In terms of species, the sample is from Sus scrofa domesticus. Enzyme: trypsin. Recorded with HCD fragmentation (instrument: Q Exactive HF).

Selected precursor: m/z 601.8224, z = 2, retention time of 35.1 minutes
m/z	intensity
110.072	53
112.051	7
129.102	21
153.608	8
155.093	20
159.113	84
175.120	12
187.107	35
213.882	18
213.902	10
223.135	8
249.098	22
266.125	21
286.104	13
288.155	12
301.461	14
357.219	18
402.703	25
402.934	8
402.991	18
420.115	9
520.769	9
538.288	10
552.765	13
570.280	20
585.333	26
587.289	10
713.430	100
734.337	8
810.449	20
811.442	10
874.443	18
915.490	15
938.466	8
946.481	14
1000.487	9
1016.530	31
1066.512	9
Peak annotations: 129.102 is y1-H2O; 159.113 is a2; 187.107 is b2; 288.155 is b3; 357.219 is y6(2+); 713.430 is y6; 810.449 is y7-H2O; 915.490 is y8; 1016.530 is y9
Likeliest peptide: SVTSDPELARK [90%]
Modifications: none
Matched intensity: 44%
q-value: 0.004
Precursor neutral mass: 1201.630 Da